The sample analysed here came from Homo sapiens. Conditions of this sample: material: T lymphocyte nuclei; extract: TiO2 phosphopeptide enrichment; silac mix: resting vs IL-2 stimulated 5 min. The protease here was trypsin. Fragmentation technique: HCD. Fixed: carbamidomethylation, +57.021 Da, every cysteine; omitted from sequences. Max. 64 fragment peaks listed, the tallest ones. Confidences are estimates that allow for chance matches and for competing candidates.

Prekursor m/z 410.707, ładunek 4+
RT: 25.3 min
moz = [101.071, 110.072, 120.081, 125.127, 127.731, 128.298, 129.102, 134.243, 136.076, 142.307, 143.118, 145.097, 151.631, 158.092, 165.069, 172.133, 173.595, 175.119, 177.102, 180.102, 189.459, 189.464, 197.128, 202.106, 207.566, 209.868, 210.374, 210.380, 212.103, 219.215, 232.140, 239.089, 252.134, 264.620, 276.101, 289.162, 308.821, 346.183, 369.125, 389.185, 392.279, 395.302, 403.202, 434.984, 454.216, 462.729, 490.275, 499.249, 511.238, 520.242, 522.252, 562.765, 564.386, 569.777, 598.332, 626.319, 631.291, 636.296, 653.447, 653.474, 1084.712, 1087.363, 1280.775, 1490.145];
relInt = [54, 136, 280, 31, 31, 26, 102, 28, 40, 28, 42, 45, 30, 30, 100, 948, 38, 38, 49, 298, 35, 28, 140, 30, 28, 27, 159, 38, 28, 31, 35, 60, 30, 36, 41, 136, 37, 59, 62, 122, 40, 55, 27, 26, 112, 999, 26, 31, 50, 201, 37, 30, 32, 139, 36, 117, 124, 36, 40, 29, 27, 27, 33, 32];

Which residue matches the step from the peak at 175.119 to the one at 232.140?
For a gap of 57.021, the match is glycine (G), with residue mass 57.021.

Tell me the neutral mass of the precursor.
The calculation (m/z − 1.00728) × 4 returns 1638.799 Da.

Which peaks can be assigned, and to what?
101.071 imm(Q) | 110.072 imm(H) | 158.092 y1-NH3 | 173.595 y4^2 | 175.119 y1 | 197.128 b2-CH4SO | 202.106 y5^2 | 232.140 y2 | 276.101 internal M[Oxidation]Q | 289.162 y3 | 308.821 y11^3 | 346.183 y4 | 389.185 b3 | 403.202 y5 | 454.216 y11-NH3^2 | 462.729 y11^2 | 511.238 y12-H2O^2 | 520.242 y12^2 | 569.777 y13^2 | 626.319 y14^2 | 631.291 y9

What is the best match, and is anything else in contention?
LM[Oxidation]QLVDHRGGGGGGGGR (0.99)

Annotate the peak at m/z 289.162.
The peak at m/z 289.162 is assigned to y3, which represents the last 3 residues (GGR), charge 1+.

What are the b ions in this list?
b3.